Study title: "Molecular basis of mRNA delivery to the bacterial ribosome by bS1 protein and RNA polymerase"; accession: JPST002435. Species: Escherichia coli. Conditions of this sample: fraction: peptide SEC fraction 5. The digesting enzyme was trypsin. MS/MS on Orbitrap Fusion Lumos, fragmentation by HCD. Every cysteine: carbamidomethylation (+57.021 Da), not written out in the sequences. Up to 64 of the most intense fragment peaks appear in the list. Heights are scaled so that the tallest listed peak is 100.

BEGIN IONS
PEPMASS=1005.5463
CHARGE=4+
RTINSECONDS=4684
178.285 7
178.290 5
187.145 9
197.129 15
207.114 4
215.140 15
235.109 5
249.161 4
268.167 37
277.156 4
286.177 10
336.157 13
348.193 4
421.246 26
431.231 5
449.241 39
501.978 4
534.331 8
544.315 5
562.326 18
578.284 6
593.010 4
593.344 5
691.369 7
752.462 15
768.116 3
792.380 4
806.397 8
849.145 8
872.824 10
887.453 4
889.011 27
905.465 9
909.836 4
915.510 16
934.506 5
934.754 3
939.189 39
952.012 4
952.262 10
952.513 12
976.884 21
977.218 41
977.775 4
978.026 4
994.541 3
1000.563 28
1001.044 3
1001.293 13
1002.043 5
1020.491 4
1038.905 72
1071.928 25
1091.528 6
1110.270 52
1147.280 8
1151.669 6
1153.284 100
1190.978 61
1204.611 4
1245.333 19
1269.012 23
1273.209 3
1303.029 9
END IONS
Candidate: ITAYIEDVDALAQAGADIIAIDGTDRPRPVPVETLLAR - strong
Modified residues: none
Chemical formula: C177H292N48O58
Error: +4.6 ppm
Protein's organism: Escherichia coli
Precursor neutral mass: 4018.156 Da
Identified fragments: 187.15 -> a2 | 197.13 -> b2-H2O | 207.11 -> int AY-CO | 215.14 -> b2 | 235.11 -> int AY | 249.16 -> int YI-CO | 268.17 -> b3-H2O | 277.16 -> int YI | 286.18 -> b3 | 336.16 -> int TAY | 348.19 -> int AYI | 421.25 -> a4 | 431.23 -> b4-H2O | 449.24 -> b4 | 501.98 -> y13+++ | 534.33 -> a5 | 544.32 -> b5-H2O | 562.33 -> b5 | 593.01 -> y16+++ | 593.34 -> y16+++ M+1 | 691.37 -> b6 | 752.46 -> y13++ | 768.12 -> y21+++ | 806.40 -> b7 | 849.15 -> y24+++ | 872.82 -> y25+++ | 887.45 -> b8-H2O | 889.01 -> y16++ | 905.47 -> b8 | 915.51 -> y26+++ | 939.19 -> y27+++ | 952.01 -> y36++++ | 952.26 -> y36++++ M+1 | 952.51 -> y36++++ M+2 | 976.88 -> y28+++ | 977.22 -> y28+++ M+1 | 1000.56 -> y29+++ | 1001.04 -> prec-H2O++++ | 1001.29 -> prec-NH3++++ | 1020.49 -> b9 | 1038.91 -> y30+++ | 1071.93 -> y31+++ | 1091.53 -> b10 | 1110.27 -> y32+++ | 1151.67 -> y21++ | 1153.28 -> y33+++ | 1190.98 -> y34+++ | 1204.61 -> b11 | 1245.33 -> y35+++ | 1269.01 -> y36+++ | 1273.21 -> y24++